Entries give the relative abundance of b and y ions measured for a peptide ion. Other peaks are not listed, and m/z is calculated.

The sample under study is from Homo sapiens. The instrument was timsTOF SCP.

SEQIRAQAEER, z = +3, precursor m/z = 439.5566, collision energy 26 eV
550.7940=100 (y9(2+)),
430.2227=65 (y7(2+)),
304.1616=65 (y2),
486.7647=63 (y8(2+)),
615.3153=58 (y10(2+)),
813.4213=29 (b7),
504.2412=21 (y4),
632.2998=16 (y5)

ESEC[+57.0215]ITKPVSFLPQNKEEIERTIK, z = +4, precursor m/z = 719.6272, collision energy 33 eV
1014.5599=100 (y17(2+)),
799.4490=81 (y13(2+)),
742.9070=71 (y12(2+)),
217.0819=63 (b2),
619.2392=45 (b5)

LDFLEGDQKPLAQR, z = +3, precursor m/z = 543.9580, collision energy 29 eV
627.8437=100 (y11(2+)),
758.8914=74 (y13(2+)),
571.3016=71 (y10(2+)),
356.7269=67 (y6(2+)),
584.3515=54 (y5),
628.8297=51 (b11(2+)),
701.3779=51 (y12(2+)),
478.2696=49 (y8(2+)),
487.2987=49 (y4),
229.1183=42 (b2),
374.2146=35 (y3),
376.1867=27 (b3),
1254.6801=23 (y11),
303.1775=21 (y2),
840.5050=19 (y7),
1012.5534=19 (y9),
618.3134=15 (b5),
712.4464=12 (y6)

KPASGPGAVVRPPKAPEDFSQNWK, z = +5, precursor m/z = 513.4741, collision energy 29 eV
510.8011=100 (b11(2+)),
441.2456=93 (b5),
575.2936=87 (y4),
575.7618=84 (y9(2+)),
662.3256=84 (y5),
333.1921=73 (y2),
666.3569=69 (b8),
595.3198=45 (b7),
331.6665=7 (y5(2+))

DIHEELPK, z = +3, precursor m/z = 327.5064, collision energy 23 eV
495.2198=100 (b4),
752.3937=79 (y6),
486.2922=76 (y4),
244.1656=74 (y2),
376.7005=66 (y6(2+))

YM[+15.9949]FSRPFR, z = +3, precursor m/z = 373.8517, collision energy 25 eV
311.1060=100 (b2),
405.2245=99 (y6(2+)),
331.6903=88 (y5(2+)),
478.7422=69 (y7(2+)),
419.2401=64 (y3),
662.3733=37 (y5)

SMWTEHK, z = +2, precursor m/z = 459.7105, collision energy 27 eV
700.3413=100 (y5),
284.1717=67 (y2),
514.2620=50 (y4),
831.3818=40 (y6),
405.1591=34 (b3),
413.2143=33 (y3)

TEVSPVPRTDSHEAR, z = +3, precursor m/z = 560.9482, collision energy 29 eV
725.8735=100 (y13(2+)),
632.8233=48 (y11(2+)),
534.7627=40 (y9(2+)),
790.3948=31 (y14(2+)),
599.2896=28 (y5),
676.3393=27 (y12(2+)),
246.1561=26 (y2),
231.0975=24 (b2),
584.2969=21 (y10(2+)),
330.1660=20 (b3),
714.3165=13 (y6),
417.1980=13 (b4),
375.1987=11 (y3)

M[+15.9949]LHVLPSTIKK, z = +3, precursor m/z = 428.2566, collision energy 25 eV
337.2158=100 (y6(2+)),
673.4243=89 (y6),
576.3715=52 (y5),
398.1856=48 (b3),
489.3395=45 (y4),
610.3381=37 (b5),
497.2541=25 (b4)